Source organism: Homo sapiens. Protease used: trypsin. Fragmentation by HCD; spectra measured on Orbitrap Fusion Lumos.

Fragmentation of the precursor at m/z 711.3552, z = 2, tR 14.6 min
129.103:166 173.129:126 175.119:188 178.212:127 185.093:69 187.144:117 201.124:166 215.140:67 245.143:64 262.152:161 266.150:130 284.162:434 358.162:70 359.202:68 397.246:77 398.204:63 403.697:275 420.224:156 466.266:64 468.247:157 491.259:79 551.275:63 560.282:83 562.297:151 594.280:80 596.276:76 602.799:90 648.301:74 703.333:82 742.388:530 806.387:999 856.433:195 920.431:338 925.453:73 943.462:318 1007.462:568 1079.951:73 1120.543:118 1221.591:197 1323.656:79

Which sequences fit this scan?
1) VTTLSNPM[Oxidation]AASASR | 0.99

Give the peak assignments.
a2 at 173.129; y1 at 175.119; internal TL-CO at 187.144; b2 at 201.124; internal TL at 215.140; y2 at 262.152; b3-H2O at 284.162; b4-H2O at 397.246; y8^2+ at 403.697; y4 at 420.224; y5 at 491.259; y6 at 562.297; y8-CH4SO at 742.388; y8 at 806.387; y9-CH4SO at 856.433; y9 at 920.431; y10-CH4SO at 943.462; y10 at 1007.462; y11 at 1120.543; y12 at 1221.591